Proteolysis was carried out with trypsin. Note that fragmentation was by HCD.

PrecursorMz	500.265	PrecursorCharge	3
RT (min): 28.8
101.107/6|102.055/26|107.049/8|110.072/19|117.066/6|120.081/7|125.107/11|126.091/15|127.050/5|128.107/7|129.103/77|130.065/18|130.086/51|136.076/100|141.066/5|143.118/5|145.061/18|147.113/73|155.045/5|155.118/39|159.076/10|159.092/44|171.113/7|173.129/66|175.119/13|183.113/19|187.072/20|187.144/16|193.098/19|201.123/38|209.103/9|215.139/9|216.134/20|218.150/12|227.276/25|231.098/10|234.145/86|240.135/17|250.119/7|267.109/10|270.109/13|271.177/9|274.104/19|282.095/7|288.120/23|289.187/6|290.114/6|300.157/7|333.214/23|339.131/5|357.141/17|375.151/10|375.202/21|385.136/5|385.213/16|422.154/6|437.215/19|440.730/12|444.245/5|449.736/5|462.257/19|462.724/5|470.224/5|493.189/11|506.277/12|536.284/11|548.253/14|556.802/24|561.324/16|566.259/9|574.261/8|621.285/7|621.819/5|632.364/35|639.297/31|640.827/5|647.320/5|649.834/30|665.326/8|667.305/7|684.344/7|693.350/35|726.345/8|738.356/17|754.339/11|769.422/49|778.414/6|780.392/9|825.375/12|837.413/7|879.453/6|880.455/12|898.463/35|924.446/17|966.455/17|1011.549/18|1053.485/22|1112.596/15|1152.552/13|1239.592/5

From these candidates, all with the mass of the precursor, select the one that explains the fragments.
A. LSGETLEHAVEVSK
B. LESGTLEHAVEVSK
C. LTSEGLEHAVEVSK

A - LSGETLEHAVEVSK. Matches (b and y ions) = 17 for A, 15 for B and 14 for C.

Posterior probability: 0.99
Assigned peaks:
- 101.11: immonium K
- 102.06: immonium E
- 110.07: immonium H
- 117.07: internal SG-CO
- 127.05: internal SG-H2O
- 129.10: y1-H2O
- 130.09: y1-NH3
- 143.12: internal AV-CO
- 145.06: internal SG
- 147.11: y1
- 159.08: internal GE-CO
- 171.11: internal AV
- 173.13: a2
- 183.11: b2-H2O
- 187.07: internal GE
- 187.14: internal TL-CO
- 201.12: b2
- 209.10: internal HA
- 215.14: internal TL
- 216.13: y2-H2O
- 231.10: internal ET
- 234.15: y2
- 240.14: b3-H2O
- 267.11: internal EH
- 270.11: internal GET-H2O
- 274.10: internal SGE
- 288.12: internal GET
- 300.16: internal AVE
- 333.21: y3
- 375.15: internal SGET
- 385.21: y7 2+
- 437.22: internal EHAV
- 440.73: y8-H2O 2+
- 444.25: y4-H2O
- 449.74: y8 2+
- 462.26: y4
- 470.22: b5-H2O
- 506.28: y9 2+
- 556.80: y10 2+
- 561.32: y5
- 632.36: y6
- 640.83: y12-H2O 2+
- 649.83: y12 2+
- 684.34: y13-H2O 2+
- 693.35: y13 2+
- 769.42: y7
- 880.46: y8-H2O
- 898.46: y8
- 1011.55: y9
- 1112.60: y10